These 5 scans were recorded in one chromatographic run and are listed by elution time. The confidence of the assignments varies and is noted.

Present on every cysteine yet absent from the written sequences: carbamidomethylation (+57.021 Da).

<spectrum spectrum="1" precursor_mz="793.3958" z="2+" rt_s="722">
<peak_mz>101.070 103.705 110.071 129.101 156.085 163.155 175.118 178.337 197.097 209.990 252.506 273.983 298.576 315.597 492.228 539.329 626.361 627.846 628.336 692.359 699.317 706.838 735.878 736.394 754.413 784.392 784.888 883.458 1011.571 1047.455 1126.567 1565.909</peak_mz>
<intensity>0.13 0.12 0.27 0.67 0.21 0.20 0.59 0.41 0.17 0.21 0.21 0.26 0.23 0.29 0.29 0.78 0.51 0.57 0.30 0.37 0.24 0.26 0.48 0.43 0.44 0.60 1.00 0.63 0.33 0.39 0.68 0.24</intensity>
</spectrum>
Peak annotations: y1 175.118, y5 539.329, y6 626.361, y7 754.413, y8 883.458, y9 1011.571, y10 1126.567, y11^2 627.846, y12^2 692.359, y13^2 735.878, b9 1047.455, parent-H2O^2 784.392, parent-NH3^2 784.888, imm. Q 101.070
Possible sequences:
#1 DSEKN[Deamidated]KEQSPPGLR, probability 0.98
Modified residues: deamidation on N5

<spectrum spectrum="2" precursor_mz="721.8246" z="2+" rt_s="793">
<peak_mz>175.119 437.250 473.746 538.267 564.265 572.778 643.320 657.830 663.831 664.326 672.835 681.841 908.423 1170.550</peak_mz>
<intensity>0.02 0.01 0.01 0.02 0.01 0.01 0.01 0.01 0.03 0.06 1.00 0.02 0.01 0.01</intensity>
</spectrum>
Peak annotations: y1 175.119, y3 437.250, y7^2 473.746, y8^2 538.267, y9-H3PO4^2 572.778, b8-H3PO4 908.423, b10-H3PO4 1170.550, parent-H3PO4^2 672.835
Possible sequences:
#1 SLS[Phospho]ERSHEVYR, probability 0.90
#2 S[Phospho]LSERSHEVYR, probability 0.05
Modified residues: phosphorylation on S3

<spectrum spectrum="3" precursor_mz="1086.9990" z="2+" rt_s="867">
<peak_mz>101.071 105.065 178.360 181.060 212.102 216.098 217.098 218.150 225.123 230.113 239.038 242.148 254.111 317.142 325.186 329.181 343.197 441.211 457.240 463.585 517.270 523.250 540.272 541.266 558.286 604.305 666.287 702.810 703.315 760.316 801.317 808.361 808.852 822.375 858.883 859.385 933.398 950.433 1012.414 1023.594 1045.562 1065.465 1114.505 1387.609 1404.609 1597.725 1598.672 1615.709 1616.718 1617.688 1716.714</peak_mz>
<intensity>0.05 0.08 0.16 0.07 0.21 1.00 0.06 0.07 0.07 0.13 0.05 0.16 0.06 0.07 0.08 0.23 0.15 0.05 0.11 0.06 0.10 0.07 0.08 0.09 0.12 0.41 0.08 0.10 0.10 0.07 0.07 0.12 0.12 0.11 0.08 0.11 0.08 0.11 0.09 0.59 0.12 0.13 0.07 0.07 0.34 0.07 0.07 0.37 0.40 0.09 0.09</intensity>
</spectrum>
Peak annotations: y2 218.150, y5 517.270, y6 604.305, y7 822.375, y8 950.433, y9 1065.465, y12 1404.609, y12^2 702.810, y14 1615.709, y14^2 808.361, y15^2 858.883, b2 216.098, b3 329.181, b4 457.240, b5 558.286, y8-NH3 933.398, y14-NH3 1598.672, b5-H2O 540.272, b5-NH3 541.266, int(PN) 212.102, int(QT) 230.113, int(QI) 242.148, int(IQT-H2O) 325.186, int(IQT) 343.197, int(QTPN) 441.211, int(PNPNQD) 666.287, int(PNQDQW[Dioxidation]) 801.317, imm. Q 101.071, y12^2+i 703.315, y15^2+i 859.385, y14+i 1616.718
Possible sequences:
#1 SQIQTPNPNQDQW[Dioxidation]SGQNAK, probability 0.90
Modified residues: dioxidation on W13

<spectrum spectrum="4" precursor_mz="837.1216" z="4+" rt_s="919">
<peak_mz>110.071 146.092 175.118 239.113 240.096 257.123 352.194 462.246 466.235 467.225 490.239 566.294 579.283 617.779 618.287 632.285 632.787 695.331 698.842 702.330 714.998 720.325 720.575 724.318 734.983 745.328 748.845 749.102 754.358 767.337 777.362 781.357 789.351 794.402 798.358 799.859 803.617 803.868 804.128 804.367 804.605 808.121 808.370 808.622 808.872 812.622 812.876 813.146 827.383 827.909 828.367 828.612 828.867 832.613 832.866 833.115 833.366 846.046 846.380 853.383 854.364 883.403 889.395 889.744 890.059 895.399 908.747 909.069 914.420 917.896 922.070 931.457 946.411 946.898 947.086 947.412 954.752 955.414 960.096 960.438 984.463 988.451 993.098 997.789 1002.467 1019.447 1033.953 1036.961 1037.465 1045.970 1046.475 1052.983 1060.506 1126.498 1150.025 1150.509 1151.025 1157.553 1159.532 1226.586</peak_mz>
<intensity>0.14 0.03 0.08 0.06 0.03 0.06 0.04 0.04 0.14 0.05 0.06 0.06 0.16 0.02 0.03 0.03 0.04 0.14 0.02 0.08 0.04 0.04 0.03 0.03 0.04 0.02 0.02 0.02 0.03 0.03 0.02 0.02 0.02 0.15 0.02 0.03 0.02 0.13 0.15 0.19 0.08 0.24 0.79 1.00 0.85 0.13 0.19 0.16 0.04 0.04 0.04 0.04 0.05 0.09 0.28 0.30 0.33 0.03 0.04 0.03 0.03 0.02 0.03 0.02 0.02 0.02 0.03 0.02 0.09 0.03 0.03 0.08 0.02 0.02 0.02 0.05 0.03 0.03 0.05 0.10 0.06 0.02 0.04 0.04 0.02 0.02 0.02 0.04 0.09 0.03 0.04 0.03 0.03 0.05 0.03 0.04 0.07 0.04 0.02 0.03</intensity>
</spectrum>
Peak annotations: y1 175.118, y3 467.225, y4 566.294, y5 695.331, y6 794.402, y7 931.457, y7^2 466.235, y8 1060.506, y9 1157.553, y9^2 579.283, y18^3 734.983, y24^3 947.086, b2 257.123, b25^3 960.438, y7-NH3 914.420, y10-H3PO4 1226.586, y12-H3PO4^2 698.842, y14-H3PO4^2 827.383, y17-H3PO4^2 984.463, y18-H3PO4^2 1052.983, y20-H3PO4^2 1150.025, b2-H2O 239.113, b2-NH3 240.096, b3-H2O 352.194, b4-NH3 490.239, b7-NH3 804.367, b9-H2O 988.451, b10-NH3 1126.498, b11-NH3^2 632.285, b13-H2O^2 724.318, b14-NH3^2 789.351, b15-H2O^2 853.383, b16-NH3^2 917.896, b17-NH3^2 946.411, b18-H2O^2 1002.467, b19-H3PO4^2 1045.970, parent-H3PO4^4 812.622, parent-H2O^4 832.613, parent-NH3^4 832.866, imm. H 110.071, b11-NH3^2+i 632.787, parent-H3PO4^4+i 812.876, parent-NH3^4+i 833.115, parent-NH3^4+2i 833.366, y24^3+i 947.412, b19-H3PO4^2+i 1046.475
Possible sequences:
#1 QQLHGQEQGHHGQEEQGLS[Phospho]PEHVEVYER, probability 0.90
Modified residues: phosphorylation on S19

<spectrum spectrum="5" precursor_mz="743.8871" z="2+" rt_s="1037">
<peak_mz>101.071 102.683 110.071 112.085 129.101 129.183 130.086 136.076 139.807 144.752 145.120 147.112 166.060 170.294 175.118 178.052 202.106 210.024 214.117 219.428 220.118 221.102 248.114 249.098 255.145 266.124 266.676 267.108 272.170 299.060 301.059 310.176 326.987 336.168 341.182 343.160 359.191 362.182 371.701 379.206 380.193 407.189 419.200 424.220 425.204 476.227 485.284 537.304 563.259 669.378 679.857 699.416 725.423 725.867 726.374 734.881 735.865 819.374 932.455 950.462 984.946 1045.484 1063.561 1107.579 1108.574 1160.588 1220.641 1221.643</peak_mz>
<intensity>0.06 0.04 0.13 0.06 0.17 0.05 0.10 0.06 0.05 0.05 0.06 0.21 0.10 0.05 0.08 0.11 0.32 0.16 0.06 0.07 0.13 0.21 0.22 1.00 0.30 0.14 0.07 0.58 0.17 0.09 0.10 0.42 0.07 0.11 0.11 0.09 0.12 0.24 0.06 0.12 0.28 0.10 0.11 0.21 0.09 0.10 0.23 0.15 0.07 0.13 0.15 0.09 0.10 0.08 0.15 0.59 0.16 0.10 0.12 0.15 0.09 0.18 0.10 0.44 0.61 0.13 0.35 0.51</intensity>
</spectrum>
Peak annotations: y1 147.112, y2 310.176, y3 424.220, y4 537.304, y10 1108.574, y11 1221.643, y12^2 679.857, b2 266.124, b3 379.206, b8^2 419.200, b9 950.462, b10 1063.561, y1-H2O 129.101, y1-NH3 130.086, y3-NH3 407.189, b2-H2O 248.114, b2-NH3 249.098, b3-NH3 362.182, b5-NH3 476.227, b6-NH3 563.259, b8-H2O 819.374, b9-H2O 932.455, b11-NH3 1160.588, a1 101.071, parent-H2O^2 734.881, imm. H 110.071, imm. Y 136.076
Possible sequences:
#1 QHLGGSQQ[Deamidated]LLNYK, probability 0.50
#2 QHLGGSQ[Deamidated]QLLNYK, probability 0.40

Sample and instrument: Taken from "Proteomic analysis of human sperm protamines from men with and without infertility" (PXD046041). The material is from Homo sapiens. The study assesses protamine isoforms and post-translational modifications in human sperm to find how they differ in infertile men with reduced sperm motility or low sperm count. Sperm from fertile normozoospermic men, infertile asthenozoospermic men and infertile oligoasthenoteratozoospermic men were analysed by top-down and bottom-up LC-MS. These bottom-up runs digest gel-isolated protamine bands with trypsin, chymotrypsin or elastase. The sample: material: sperm; extract: acid-extracted protamines, gel bands of protamine 1 and 2. Cleaved with trypsin. MS used: Orbitrap Fusion Lumos.